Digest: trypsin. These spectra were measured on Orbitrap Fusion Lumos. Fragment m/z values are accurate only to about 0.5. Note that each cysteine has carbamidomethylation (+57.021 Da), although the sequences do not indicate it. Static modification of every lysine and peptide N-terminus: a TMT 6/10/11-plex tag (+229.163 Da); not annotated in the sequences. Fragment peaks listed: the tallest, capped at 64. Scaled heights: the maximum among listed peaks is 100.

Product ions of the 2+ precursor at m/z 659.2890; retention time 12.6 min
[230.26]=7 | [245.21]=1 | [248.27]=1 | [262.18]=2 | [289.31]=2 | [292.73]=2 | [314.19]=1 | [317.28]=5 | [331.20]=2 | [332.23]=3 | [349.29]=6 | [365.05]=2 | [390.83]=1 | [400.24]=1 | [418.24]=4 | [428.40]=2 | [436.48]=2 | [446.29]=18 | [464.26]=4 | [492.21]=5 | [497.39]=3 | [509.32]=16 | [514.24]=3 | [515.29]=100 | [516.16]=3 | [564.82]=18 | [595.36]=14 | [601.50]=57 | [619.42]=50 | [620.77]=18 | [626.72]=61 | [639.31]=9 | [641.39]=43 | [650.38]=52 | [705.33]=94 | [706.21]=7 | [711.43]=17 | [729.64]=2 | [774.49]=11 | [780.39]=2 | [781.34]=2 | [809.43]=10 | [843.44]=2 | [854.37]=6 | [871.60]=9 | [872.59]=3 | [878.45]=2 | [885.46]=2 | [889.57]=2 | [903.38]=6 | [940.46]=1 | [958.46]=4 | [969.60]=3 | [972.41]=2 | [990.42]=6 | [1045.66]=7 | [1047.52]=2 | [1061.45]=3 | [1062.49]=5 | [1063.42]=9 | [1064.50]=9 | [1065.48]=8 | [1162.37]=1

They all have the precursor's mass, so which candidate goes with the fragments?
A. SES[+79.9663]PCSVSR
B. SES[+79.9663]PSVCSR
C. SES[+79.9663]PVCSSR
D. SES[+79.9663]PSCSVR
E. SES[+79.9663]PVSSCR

Answer: C
For the b and y ions, the match counts are 6 for A, 6 for B, 10 for C, 5 for D and 7 for E.

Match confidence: confident, 99%
Annotation:
ion	m/z
y2	262.18
a1	289.31
b1	317.28
y3-H2O	331.20
y3-NH3	332.23
y3	349.29
a2	418.24
b2	446.29
y4	509.32
b3-H3PO4	515.29
b3-H3PO4 M+1	516.16
b3-H2O	595.36
precursor-H2O 2+	650.38
y6	705.33
y6 M+1	706.21
b5-H3PO4	711.43
y7-H3PO4	774.49
a5	781.34
b5	809.43
y7-H2O	854.37
b6-H3PO4	871.60
b6-H3PO4 M+1	872.59
y8-H3PO4	903.38
b7-H3PO4	958.46
b6	969.60
b8-H3PO4	1045.66